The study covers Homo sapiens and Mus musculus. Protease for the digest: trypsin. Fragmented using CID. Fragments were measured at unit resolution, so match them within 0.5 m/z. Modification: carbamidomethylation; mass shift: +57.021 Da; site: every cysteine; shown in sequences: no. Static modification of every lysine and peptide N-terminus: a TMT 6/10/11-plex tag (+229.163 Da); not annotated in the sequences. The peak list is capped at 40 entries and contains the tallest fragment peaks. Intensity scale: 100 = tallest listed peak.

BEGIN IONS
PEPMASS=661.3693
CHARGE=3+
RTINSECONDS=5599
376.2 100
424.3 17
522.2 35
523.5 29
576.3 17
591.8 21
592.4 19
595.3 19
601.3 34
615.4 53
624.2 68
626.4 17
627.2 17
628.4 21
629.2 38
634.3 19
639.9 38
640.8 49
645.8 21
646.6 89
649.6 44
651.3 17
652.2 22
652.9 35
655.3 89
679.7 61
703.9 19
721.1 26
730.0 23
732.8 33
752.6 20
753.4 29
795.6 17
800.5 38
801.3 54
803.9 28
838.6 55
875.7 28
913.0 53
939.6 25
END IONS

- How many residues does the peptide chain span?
  Length: 12 residues.

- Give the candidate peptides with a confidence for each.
  FRENVPAWETFK
ID confidence: almost certain, 99%

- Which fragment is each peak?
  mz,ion
376.2,y1
523.5,y2
624.2,y3
753.4,y4
939.6,y5
875.7,b5
522.2,b7++
615.4,b8++
679.7,b9++
634.3,a3
803.9,b11++ or y11++

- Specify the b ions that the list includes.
  b5, b7, b8 and b9.

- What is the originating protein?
  RNA helicase aquarius (Aqr, Q8CFQ3, Mus musculus), residues 102 to 113.

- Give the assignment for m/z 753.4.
  For m/z 753.4, the assignment is y4: the last 4 residues (ETFK), charge 1+.